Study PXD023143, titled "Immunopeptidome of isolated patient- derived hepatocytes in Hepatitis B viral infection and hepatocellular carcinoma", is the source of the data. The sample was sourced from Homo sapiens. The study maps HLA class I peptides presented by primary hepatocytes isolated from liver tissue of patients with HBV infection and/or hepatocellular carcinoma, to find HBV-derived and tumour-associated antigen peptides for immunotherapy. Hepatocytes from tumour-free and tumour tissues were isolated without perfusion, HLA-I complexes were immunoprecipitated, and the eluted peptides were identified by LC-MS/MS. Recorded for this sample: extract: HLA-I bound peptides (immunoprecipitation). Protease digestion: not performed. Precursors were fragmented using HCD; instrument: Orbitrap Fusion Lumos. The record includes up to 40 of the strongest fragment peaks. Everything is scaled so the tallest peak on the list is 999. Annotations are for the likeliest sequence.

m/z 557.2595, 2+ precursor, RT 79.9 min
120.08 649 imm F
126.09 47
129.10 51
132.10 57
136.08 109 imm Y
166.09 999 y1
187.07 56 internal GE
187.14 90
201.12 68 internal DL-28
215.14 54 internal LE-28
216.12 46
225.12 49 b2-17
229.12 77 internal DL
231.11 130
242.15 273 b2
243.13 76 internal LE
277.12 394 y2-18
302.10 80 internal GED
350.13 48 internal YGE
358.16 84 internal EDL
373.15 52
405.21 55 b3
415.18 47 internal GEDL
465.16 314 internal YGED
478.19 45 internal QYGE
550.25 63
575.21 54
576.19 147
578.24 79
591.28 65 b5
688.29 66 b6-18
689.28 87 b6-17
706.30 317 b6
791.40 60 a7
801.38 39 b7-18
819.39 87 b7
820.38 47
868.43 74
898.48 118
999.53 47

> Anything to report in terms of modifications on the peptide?
No, none.

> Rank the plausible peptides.
IQYGEDLEF [confident, 99%]

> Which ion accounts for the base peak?
mz=166.09; ion=y1; description=the last residue (F), charge 1+